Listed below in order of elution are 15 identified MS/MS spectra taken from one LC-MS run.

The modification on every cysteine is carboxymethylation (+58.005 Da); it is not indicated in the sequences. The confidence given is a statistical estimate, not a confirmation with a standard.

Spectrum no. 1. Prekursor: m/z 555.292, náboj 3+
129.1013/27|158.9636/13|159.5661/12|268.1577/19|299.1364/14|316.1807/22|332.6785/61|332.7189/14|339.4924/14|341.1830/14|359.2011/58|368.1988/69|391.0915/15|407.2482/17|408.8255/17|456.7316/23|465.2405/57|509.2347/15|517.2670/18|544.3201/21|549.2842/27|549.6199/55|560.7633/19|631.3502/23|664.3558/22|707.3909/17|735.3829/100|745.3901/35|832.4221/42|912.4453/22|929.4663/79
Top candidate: RLHQEAPSNSGKPSR, 99%
PTMs: none
Calculated mass: 1662.8550 Da
Matched intensity: 83%
Cleavages seen: 9 of 14
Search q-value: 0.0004
Taxon: Homo sapiens
Measured neutral mass: 1662.854 Da
Order not fixed by the main ion series: R1-H3, G11-K12, P13-R15
Assigned peaks: 268.16 b4^2, 299.14 int. PSN, 316.18 y6^2, 332.68 b5^2, 359.20 y3, 368.20 b6^2, 407.25 b3, 456.73 y9-NH3^2, 465.24 y9^2, 517.27 b9^2, 544.32 y5, 549.28 parent-H2O^3, 549.62 parent-NH3^3, 631.35 y6, 664.36 b5, 707.39 a6, 735.38 b6, 745.39 y7, 832.42 y8, 912.45 y9-NH3, 929.47 y9

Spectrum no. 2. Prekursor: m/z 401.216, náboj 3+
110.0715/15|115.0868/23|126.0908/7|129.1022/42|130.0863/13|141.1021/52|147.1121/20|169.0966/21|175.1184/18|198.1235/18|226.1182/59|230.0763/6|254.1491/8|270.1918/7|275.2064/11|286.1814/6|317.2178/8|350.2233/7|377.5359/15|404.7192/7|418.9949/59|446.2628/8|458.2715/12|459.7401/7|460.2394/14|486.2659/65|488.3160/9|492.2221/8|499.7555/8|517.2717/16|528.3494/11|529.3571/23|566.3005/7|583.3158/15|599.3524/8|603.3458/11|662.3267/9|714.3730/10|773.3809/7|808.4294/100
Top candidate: APPQPQHEGLK, 99%
PTMs: none
Calculated mass: 1200.6251 Da
Matched intensity: 49%
Cleavages seen: 7 of 10
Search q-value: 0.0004
Taxon: Homo sapiens
Measured neutral mass: 1200.626 Da
Order not fixed by the main ion series: P3-Q4, P5-Q6, G9-L10
Assigned peaks: 110.07 Imm-H, 129.10 y1-H2O, 130.09 y1-NH3, 141.10 a2, 147.11 y1, 169.10 b2, 317.22 y3, 377.54 y10^3, 404.72 y7^2, 446.26 y4, 459.74 y8-H2O^2, 460.24 y8-NH3^2, 492.22 int. PQHE, 517.27 y9^2, 566.30 y5-NH3, 583.32 y5, 662.33 int. PQHEGL, 808.43 y7
Probable second peptide in the scan: LRSEIDNVKK, 3+, precursor 401.23. Ions: 270.19 b2, 275.21 y2, 486.27 b4, 488.32 y4, 599.35 b5, 603.35 y5, 714.37 b6

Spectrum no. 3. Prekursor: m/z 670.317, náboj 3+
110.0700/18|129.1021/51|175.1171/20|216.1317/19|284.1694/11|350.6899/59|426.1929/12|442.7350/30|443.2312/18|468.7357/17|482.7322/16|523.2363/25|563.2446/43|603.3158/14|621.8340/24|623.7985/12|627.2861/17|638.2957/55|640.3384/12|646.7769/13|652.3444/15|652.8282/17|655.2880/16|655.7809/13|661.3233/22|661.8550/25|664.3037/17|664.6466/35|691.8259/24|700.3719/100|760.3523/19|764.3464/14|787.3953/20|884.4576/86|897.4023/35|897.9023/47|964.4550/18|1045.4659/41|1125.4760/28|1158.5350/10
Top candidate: SKCLHHSICPSPGNKER, 99%
PTMs: only the fixed ones
Calculated mass: 2007.9255 Da
Matched intensity: 73%
Cleavages seen: 11 of 16
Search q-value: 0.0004
Taxon: Homo sapiens
Measured neutral mass: 2007.929 Da
Order not fixed by the main ion series: S1-K2, C3-L4, G13-E16
Assigned peaks: 110.07 Imm-H, 175.12 y1, 216.13 b2, 350.69 y6^2, 426.19 b7^2, 442.74 y8^2, 482.73 b8^2, 523.24 y9^2, 563.24 b9^2, 603.32 y5, 627.29 b5, 646.78 b11-NH3^2, 655.29 b11^2, 664.30 parent-H2O^3, 664.65 parent-NH3^3, 691.83 y12^2, 700.37 y6, 760.35 y13^2, 764.35 b6, 787.40 y7, 884.46 y8, 897.40 y15^2, 897.90 y15^2 iso1, 964.46 b8, 1045.47 y9, 1125.48 b9, 1158.54 y10

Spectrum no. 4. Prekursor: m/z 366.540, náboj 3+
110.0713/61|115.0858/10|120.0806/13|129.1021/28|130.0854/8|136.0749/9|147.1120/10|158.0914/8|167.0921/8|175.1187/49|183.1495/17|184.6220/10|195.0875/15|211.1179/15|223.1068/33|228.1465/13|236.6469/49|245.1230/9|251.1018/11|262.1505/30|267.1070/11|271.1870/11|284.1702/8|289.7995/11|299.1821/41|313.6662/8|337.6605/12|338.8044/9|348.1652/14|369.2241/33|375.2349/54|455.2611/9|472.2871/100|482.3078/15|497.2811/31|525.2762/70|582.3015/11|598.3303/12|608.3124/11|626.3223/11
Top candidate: ARAPETPLSR, 99%
PTMs: none
Calculated mass: 1096.5989 Da
Matched intensity: 60%
Cleavages seen: 7 of 9
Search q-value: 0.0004
Taxon: Homo sapiens
Measured neutral mass: 1096.598 Da
Order not fixed by the main ion series: A1-R2, P4-E5
Assigned peaks: 158.09 y1-NH3, 175.12 y1, 211.12 b2-NH3, 228.15 b2, 236.65 y4^2, 245.12 y2-NH3, 262.15 y2, 271.19 a3, 299.18 b3, 313.67 b6^2, 375.23 y3, 455.26 y4-NH3, 472.29 y4, 497.28 a5, 525.28 b5, 598.33 a6, 608.31 b6-H2O, 626.32 b6

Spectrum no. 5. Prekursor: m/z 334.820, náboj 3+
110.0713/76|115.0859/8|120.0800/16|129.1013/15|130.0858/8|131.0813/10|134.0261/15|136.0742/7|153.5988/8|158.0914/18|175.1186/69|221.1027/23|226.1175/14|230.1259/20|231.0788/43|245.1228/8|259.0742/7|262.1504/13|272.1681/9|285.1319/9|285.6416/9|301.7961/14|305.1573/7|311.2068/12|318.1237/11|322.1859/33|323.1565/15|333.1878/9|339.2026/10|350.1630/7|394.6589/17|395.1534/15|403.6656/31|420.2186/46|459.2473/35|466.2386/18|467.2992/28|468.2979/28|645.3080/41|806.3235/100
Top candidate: VPCGEHFR, 99%
PTMs: only the fixed ones
Calculated mass: 1001.4389 Da
Matched intensity: 65%
Cleavages seen: 6 of 7
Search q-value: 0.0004
Taxon: Homo sapiens
Measured neutral mass: 1001.438 Da
Order not fixed by the main ion series: G4-E5
Assigned peaks: 110.07 Imm-H, 120.08 Imm-F, 158.09 y1-NH3, 175.12 y1, 230.13 y3^2, 231.08 int. PC-CO, 259.07 int. PC, 285.13 int. HF, 285.64 y4-H2O^2, 301.80 y7^3, 305.16 y2-NH3, 322.19 y2, 323.16 y5^2, 394.66 y6-H2O^2, 395.15 y6-NH3^2, 403.67 y6^2, 459.25 y3, 645.31 y5, 806.32 y6

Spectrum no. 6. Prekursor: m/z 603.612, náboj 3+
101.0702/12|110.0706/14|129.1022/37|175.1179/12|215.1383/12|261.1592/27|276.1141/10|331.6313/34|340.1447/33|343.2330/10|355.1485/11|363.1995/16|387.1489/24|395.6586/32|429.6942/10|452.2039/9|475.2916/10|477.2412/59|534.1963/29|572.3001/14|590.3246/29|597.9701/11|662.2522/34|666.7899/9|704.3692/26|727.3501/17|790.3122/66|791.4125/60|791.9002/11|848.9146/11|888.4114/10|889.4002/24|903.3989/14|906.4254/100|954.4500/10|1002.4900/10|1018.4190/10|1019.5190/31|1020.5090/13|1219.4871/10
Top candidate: DRDM[Oxidation]QQLDSNLNSTR, 99%
PTMs: oxidation on M4
Calculated mass: 1807.8119 Da
Matched intensity: 72%
Cleavages seen: 10 of 14
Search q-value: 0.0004
Taxon: Homo sapiens
Measured neutral mass: 1807.814 Da
Order not fixed by the main ion series: D1-M4, S13-T14
Assigned peaks: 101.07 Imm-Q, 175.12 y1, 331.63 b5^2, 363.20 y3, 387.15 b6-NH3^2, 395.66 b6^2, 452.20 b7^2, 477.24 y4, 534.20 b4, 590.32 y5, 662.25 b5, 666.79 b11^2, 704.37 y6, 790.31 b6, 791.41 y7, 888.41 y8-H2O, 889.40 y8-NH3, 903.40 b7, 906.43 y8, 1002.49 y9-NH3, 1018.42 b8, 1019.52 y9, 1219.49 b10

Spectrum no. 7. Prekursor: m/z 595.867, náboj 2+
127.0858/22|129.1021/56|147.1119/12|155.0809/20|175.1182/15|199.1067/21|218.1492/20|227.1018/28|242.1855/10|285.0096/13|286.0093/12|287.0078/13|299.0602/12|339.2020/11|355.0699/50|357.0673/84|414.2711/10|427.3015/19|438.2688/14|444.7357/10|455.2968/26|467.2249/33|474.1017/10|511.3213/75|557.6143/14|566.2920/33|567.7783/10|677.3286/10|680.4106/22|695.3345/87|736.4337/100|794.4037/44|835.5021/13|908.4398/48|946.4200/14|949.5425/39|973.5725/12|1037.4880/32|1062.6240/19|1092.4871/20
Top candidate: KLNVPQPPVAK, 99%
PTMs: none
Calculated mass: 1189.7183 Da
Matched intensity: 41%
Cleavages seen: 8 of 10
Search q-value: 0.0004
Taxon: Homo sapiens
Measured neutral mass: 1189.719 Da
Order not fixed by the main ion series: P5-Q6, P8-V9
Assigned peaks: 129.10 y1-H2O, 147.11 y1, 218.15 y2, 242.19 b2, 339.20 b3-NH3, 414.27 y4, 427.30 a4, 438.27 b4-NH3, 455.30 b4, 511.32 y5, 680.41 b6, 736.43 y7, 835.50 y8, 949.54 y9, 973.57 b9, 1062.62 y10

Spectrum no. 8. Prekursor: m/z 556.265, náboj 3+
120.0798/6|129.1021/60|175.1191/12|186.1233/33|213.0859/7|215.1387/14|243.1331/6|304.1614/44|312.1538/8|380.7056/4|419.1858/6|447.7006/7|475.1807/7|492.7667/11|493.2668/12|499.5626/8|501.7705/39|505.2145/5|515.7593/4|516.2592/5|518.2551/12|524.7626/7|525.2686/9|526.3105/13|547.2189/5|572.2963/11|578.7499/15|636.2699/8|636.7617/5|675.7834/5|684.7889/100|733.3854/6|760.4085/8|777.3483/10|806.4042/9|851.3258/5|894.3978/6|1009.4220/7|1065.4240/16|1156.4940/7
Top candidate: LGKPDFDCSKVDER, 99%
PTMs: only the fixed ones
Calculated mass: 1665.7668 Da
Matched intensity: 55%
Cleavages seen: 12 of 13
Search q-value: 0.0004
Taxon: Homo sapiens
Measured neutral mass: 1665.773 Da
Order not fixed by the main ion series: S9-K10
Assigned peaks: 120.08 Imm-F, 175.12 y1, 186.12 int. GK, 213.09 int. PD, 304.16 y2, 419.19 y3, 447.70 y7^2, 475.18 int. PDFD, 499.56 y12^3, 505.21 y8^2, 518.26 y4, 578.75 y9^2, 636.27 y10^2, 675.78 y11-H2O^2, 684.79 y11^2, 733.39 y6, 777.35 y13^2, 894.40 y7, 1009.42 y8, 1156.49 y9

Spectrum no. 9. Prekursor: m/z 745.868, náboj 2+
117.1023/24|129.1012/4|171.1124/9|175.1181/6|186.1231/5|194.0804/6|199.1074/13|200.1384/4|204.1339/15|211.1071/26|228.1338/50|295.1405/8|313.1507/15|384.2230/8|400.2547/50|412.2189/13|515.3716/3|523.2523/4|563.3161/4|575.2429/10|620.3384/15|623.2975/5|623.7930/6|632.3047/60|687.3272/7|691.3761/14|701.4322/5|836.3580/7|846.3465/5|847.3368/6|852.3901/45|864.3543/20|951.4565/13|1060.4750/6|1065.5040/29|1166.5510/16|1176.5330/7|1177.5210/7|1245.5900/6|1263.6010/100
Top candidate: VQPTNVCAGYPVGK, 99%
PTMs: only the fixed ones
Calculated mass: 1489.7235 Da
Matched intensity: 82%
Cleavages seen: 10 of 13
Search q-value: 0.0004
Taxon: Homo sapiens
Measured neutral mass: 1489.721 Da
Order not fixed by the main ion series: V1-Q2, P11-V12, G13-K14
Assigned peaks: 129.10 y1-H2O, 171.11 int. PT-CO, 186.12 y2-H2O, 199.11 int. PT, 200.14 a2, 204.13 y2, 211.11 b2-NH3, 228.13 b2, 295.14 int. PTN-H2O, 313.15 int. PTN, 400.25 y4, 412.22 int. PTNV, 523.25 b5-NH3, 563.32 y5, 620.34 y6, 623.30 y12-H2O^2, 623.79 y12-NH3^2, 632.30 y12^2, 687.33 y13-H2O^2, 691.38 y7, 852.39 y8, 951.46 y9, 1065.50 y10, 1166.55 y11, 1245.59 y12-H2O, 1263.60 y12

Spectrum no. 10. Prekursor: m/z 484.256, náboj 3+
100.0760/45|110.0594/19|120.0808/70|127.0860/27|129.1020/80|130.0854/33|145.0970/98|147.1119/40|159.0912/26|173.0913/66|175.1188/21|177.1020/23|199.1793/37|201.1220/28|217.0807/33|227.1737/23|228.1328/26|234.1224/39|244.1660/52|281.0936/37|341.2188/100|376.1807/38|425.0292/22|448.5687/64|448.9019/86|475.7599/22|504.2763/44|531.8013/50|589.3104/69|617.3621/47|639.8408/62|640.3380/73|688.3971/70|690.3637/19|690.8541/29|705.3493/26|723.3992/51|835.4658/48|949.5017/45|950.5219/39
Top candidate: ATTDLNFALKNDK, 99%
PTMs: none
Calculated mass: 1449.7464 Da
Matched intensity: 55%
Cleavages seen: 11 of 12
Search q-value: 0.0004
Taxon: Homo sapiens
Measured neutral mass: 1449.746 Da
Order not fixed by the main ion series: N11-D12
Assigned peaks: 120.08 Imm-F, 129.10 y1-H2O, 130.09 y1-NH3, 145.10 a2, 147.11 y1, 173.09 b2, 217.08 int. TD, 228.13 int. LN, 376.18 y3, 504.28 y4, 531.80 y9^2, 589.31 y10^2, 617.36 y5, 639.84 y11^2, 640.34 y11^2 iso1, 688.40 y6, 690.36 y12^2, 835.47 y7, 949.50 y8

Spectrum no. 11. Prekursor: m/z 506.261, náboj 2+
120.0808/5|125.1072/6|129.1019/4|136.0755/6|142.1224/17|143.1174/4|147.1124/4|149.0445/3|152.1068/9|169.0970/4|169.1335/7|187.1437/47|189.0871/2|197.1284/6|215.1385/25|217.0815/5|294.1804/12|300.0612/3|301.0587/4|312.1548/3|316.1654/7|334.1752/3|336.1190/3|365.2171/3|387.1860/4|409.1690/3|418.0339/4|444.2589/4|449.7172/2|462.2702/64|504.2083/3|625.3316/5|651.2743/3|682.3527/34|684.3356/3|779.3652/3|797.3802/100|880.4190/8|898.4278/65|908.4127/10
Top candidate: LTDGYPAFK, 99%
PTMs: none
Calculated mass: 1010.5073 Da
Matched intensity: 84%
Cleavages seen: 8 of 8
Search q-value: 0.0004
Taxon: Homo sapiens
Measured neutral mass: 1010.507 Da
Order not fixed by the main ion series: none
Assigned peaks: 120.08 Imm-F, 129.10 y1-H2O, 136.08 Imm-Y, 147.11 y1, 169.10 int. PA, 187.14 a2, 189.09 int. TD-CO, 197.13 b2-H2O, 215.14 b2, 217.08 int. TD, 294.18 y2, 312.15 b3-H2O, 316.17 int. PAF, 336.12 int. DGY, 365.22 y3, 387.19 b4, 444.26 y4-H2O, 449.72 y8^2, 462.27 y4, 625.33 y5, 682.35 y6, 779.37 y7-H2O, 797.38 y7, 880.42 y8-H2O, 898.43 y8

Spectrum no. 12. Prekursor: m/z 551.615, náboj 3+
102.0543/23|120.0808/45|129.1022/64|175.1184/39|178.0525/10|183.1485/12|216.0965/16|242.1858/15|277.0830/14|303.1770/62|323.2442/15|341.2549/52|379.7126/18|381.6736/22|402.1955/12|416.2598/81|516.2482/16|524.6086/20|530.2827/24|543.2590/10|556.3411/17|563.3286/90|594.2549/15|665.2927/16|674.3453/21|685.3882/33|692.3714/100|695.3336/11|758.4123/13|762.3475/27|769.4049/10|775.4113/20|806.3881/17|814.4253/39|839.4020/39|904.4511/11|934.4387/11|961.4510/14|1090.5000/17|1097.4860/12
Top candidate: KLVSQEEM[Oxidation]EFIQR, 99%
PTMs: oxidation on M8
Calculated mass: 1651.8240 Da
Matched intensity: 70%
Cleavages seen: 10 of 12
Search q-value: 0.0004
Taxon: Homo sapiens
Measured neutral mass: 1651.823 Da
Order not fixed by the main ion series: K1-L2, S4-Q5
Assigned peaks: 102.05 Imm-E, 120.08 Imm-F, 175.12 y1, 216.10 int. SQ, 242.19 b2, 277.08 int. EM[Oxidation], 303.18 y2, 323.24 b3-H2O, 341.25 b3, 416.26 y3, 530.28 parent-CH4SO^3, 556.34 b5, 563.33 y4, 685.39 b6, 692.37 y5, 775.41 y6-CH4SO, 814.43 b7, 839.40 y6, 904.45 y7-CH4SO, 961.45 b8, 1090.50 b9, 1097.49 y8

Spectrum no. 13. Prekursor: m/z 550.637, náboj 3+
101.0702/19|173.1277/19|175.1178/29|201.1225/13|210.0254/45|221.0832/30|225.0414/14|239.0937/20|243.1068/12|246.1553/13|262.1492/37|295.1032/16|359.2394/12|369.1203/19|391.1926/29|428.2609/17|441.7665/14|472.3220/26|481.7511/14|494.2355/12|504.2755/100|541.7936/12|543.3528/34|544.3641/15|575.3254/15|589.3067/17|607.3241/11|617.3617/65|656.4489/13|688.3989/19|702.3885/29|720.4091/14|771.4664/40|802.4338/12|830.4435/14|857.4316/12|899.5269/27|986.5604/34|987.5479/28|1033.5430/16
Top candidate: EQVHLIQNAIIESR, 99%
PTMs: none
Calculated mass: 1648.8897 Da
Matched intensity: 48%
Cleavages seen: 10 of 13
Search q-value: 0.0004
Taxon: Homo sapiens
Measured neutral mass: 1648.889 Da
Order not fixed by the main ion series: E1-H4
Assigned peaks: 101.07 Imm-Q, 175.12 y1, 243.11 int. QN, 262.15 y2, 391.19 y3, 481.75 b8^2, 494.24 b4, 504.28 y4, 589.31 b5-H2O, 607.32 b5, 617.36 y5, 688.40 y6, 702.39 b6-H2O, 720.41 b6, 802.43 y7, 830.44 b7-H2O, 1033.54 b9

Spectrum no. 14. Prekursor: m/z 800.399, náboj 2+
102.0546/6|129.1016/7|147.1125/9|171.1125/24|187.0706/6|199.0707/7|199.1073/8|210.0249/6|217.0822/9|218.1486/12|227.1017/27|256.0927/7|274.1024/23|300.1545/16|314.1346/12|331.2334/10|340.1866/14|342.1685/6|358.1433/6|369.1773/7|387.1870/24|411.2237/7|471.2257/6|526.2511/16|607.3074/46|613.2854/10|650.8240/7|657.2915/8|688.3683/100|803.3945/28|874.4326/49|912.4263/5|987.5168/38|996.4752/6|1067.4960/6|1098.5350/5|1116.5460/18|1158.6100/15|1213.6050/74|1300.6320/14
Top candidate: LGESPELADPCVLAK, 99%
PTMs: only the fixed ones
Calculated mass: 1598.7862 Da
Matched intensity: 93%
Cleavages seen: 11 of 14
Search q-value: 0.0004
Taxon: Homo sapiens
Measured neutral mass: 1598.783 Da
Order not fixed by the main ion series: L1-G2, P10-V12
Assigned peaks: 102.05 Imm-E, 129.10 y1-H2O, 147.11 y1, 171.11 b2, 187.07 int. GE, 199.07 int. ES-H2O, 199.11 int. PE-CO, 217.08 int. ES, 218.15 y2, 227.10 int. PE, 256.09 int. GES-H2O, 274.10 int. GES, 300.15 b3, 314.13 int. ESP, 331.23 y3, 340.19 int. PEL, 358.14 int. PCV, 369.18 b4-H2O, 387.19 b4, 411.22 int. PELA, 471.23 int. PCVL, 526.25 int. PELAD, 607.31 y11^2, 613.29 b6, 650.82 y12^2, 688.37 y6, 803.39 y7, 874.43 y8, 912.43 b9, 987.52 y9, 1098.54 y10-H2O, 1116.55 y10, 1213.61 y11, 1300.63 y12

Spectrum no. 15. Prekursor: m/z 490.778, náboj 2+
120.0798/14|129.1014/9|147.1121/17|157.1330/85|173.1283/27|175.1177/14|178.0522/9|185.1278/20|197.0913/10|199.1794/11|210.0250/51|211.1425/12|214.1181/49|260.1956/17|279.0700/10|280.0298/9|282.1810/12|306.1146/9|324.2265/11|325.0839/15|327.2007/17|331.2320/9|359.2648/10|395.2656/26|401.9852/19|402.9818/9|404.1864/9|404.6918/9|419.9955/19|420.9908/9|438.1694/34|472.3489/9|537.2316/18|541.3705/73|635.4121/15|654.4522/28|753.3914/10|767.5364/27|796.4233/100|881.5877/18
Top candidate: ALCYLVLK, 99%
PTMs: only the fixed ones
Calculated mass: 979.5412 Da
Matched intensity: 36%
Cleavages seen: 6 of 7
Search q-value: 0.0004
Taxon: Homo sapiens
Measured neutral mass: 979.541 Da
Order not fixed by the main ion series: A1-L2
Assigned peaks: 129.10 y1-H2O, 147.11 y1, 157.13 a2, 185.13 b2, 260.20 y2, 359.26 y3, 438.17 int. LCY, 472.35 y4, 635.41 y5, 796.42 y6

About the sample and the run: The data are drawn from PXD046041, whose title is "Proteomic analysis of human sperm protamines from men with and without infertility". The sample under study is from Homo sapiens. The study assesses protamine isoforms and post-translational modifications in human sperm to find how they differ in infertile men with reduced sperm motility or low sperm count. Sperm from fertile normozoospermic men, infertile asthenozoospermic men and infertile oligoasthenoteratozoospermic men were analysed by top-down and bottom-up LC-MS. These bottom-up runs digest gel-isolated protamine bands with trypsin, chymotrypsin or elastase. Digestion of the proteins employed trypsin. Measured on Orbitrap Fusion Lumos.